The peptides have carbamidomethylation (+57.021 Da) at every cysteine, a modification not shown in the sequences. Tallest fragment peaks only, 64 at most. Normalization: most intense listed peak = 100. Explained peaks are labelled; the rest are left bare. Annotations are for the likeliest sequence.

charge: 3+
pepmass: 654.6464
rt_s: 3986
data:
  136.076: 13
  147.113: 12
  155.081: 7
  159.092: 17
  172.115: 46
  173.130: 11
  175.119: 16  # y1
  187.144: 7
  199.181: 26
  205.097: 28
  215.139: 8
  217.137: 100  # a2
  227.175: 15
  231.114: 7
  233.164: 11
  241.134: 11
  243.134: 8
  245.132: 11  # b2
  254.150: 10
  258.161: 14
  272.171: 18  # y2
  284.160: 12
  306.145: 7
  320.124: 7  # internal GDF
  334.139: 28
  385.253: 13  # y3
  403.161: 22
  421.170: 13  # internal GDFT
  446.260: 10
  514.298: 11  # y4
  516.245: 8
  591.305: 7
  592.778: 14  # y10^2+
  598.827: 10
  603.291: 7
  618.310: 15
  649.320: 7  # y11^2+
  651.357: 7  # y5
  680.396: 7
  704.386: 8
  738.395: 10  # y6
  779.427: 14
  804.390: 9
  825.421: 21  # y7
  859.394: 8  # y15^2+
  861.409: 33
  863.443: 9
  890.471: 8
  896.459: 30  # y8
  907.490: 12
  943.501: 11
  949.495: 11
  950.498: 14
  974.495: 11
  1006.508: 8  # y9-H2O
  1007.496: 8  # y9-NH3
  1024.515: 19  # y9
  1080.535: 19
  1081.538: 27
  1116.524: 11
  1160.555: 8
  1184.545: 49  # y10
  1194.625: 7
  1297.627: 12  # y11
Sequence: MIGDFTICQASSHELPR, probability 0.99
Mods: only the fixed ones
Formula: C83H132N24O27S2
Precursor mass error: +2.0 ppm
Share of listed intensity explained: 39%
Cleavages seen: 12 of 16
From protein: Large ribosomal subunit protein uL18 C-terminal eukaryotes domain-containing protein (PANT1444_LOCUS8845, A0A7S0EHJ8)
Residues whose order the peaks leave open: M1-I2, G3-T6

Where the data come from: Source species: Phaeocystis antarctica. Tryptic digests of culture proteins; trap and C18 reverse-phase nano-LC (140 min gradient) on a Q Exactive Orbitrap, data-dependent top-10 MS2, label-free. The protein sample was treated with trypsin for digestion. The data come from Q Exactive.